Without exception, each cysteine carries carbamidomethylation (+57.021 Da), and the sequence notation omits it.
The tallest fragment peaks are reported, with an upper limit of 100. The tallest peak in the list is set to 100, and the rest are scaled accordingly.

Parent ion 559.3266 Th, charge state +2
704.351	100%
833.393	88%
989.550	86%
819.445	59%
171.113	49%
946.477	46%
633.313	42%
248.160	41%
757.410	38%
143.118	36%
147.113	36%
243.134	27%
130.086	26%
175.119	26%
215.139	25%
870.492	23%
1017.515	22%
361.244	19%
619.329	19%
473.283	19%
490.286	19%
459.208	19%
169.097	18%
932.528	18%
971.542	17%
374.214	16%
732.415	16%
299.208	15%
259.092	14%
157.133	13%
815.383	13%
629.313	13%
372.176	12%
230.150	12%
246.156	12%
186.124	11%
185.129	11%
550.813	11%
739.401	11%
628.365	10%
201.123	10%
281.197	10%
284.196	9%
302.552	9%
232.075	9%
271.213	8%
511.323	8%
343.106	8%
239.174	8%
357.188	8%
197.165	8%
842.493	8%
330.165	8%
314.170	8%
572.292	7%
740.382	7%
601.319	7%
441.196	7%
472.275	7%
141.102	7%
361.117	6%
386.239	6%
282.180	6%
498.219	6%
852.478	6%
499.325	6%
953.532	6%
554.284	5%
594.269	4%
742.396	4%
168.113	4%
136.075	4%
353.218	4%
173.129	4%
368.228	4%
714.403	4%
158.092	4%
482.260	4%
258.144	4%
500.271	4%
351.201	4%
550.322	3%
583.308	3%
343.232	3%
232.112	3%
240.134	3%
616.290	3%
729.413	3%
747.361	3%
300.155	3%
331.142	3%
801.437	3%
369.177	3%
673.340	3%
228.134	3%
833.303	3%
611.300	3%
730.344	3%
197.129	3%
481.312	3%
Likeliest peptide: KELEEKLTK (prob. 99%)
Chemical formula: C49H88N12O17 | Calculated mass: 1116.6390 Da | Intensity explained: 30% | From protein: Uncharacterized protein (KK1_030324, A0A151RZP3) | Location: 173-181 | Taxon: Cajanus cajan | Residues the ladder does not order: none
Peak assignments: {"y1": 147.11, "y2": 248.16, "y3": 361.24, "y6(2+)": 374.21, "y8": 989.55, "b2": 258.14, "b4": 500.27, "b5": 629.31, "b6": 757.41, "b7": 870.49, "b8": 971.54, "y1-17": 130.09, "y6-18": 729.41, "y7-18": 842.49, "b2-18": 240.13, "b3-18": 353.22, "b4-18": 482.26, "b5-18": 611.30, "b6-18": 739.40, "b6-17": 740.38, "b7-18": 852.48, "b8-18": 953.53, "a2": 230.15, "a3": 343.23, "a4": 472.28, "a5": 601.32, "precursor-18(2+)": 550.32, "precursor-17(2+)": 550.81, "int ELE": 372.18}
Likely co-fragmented peptide: VALEACVQAR (2+, m/z 558.80): b2 171.11, y1 175.12, y2 246.16, b3 284.20, y4 473.28, y5 633.31, y6 704.35, y7 833.39, y8 946.48, y9 1017.52

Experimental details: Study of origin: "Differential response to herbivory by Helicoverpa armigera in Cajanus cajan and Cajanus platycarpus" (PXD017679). The sample was prepared from Cajanus cajan. Conditions of this sample: material: leaf. Protease used: trypsin. Which instrument? Q Exactive HF.